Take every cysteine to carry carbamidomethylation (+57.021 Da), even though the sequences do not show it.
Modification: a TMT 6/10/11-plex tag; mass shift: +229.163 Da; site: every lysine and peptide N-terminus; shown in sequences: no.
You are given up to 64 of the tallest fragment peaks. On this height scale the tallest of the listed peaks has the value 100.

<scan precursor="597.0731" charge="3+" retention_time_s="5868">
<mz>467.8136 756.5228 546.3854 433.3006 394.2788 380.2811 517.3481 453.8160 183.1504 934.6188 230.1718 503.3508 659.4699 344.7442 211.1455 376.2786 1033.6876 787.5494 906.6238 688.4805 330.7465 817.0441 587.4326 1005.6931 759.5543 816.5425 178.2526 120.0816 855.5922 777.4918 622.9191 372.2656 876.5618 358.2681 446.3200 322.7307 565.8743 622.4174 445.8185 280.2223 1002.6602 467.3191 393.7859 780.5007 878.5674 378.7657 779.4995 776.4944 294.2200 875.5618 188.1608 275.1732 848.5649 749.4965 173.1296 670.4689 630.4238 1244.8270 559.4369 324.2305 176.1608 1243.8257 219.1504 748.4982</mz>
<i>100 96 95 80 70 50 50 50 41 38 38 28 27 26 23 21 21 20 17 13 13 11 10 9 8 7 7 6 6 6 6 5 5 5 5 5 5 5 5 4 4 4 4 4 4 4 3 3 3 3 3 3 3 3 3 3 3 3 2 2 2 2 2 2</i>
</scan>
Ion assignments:
y1 +K: 376.2786
y2 +G: 433.3006
y3 +I: 546.3854
y4 +I: 659.4699
y5 +P: 756.5228
y5^2: 378.7657
y6 +V: 855.5922
y7 +F: 1002.6602
b1 +K: 587.4326
b1^2: 294.2200
b2 +T: 688.4805
b2^2: 344.7442
b3 +V: 787.5494
b3^2: 394.2788
b4 +F: 934.6188
b4^2: 467.8136
b5 +V: 1033.6876
b5^2: 517.3481
b6^2 +P: 565.8743
b7 +I: 1243.8257
b7^2: 622.4174
y1-18: 358.2681
b2-18: 670.4689
a1: 559.4369
a3: 759.5543
a4: 906.6238
a5: 1005.6931
internal PI-28: 183.1504
internal PI: 211.1455
internal PII: 324.2305
imm F: 120.0816
cleaved tag: 230.1718
b7^2 isotope: 622.9191
b7 isotope: 1244.8270
Best candidate: KTVFVPIIGK (very high, 99%)
PTMs: only the fixed ones; Formula: C78[13C]12H152N15[15N]3O18; Bond coverage: 9 of 9; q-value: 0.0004; Organism: Desulfitobacterium hafniense

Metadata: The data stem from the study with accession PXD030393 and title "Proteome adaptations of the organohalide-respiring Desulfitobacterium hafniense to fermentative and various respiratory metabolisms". The material is from Desulfitobacterium hafniense DCB-2. Cleaved with trypsin. The instrument was Orbitrap Fusion Lumos, and the fragmentation method was HCD.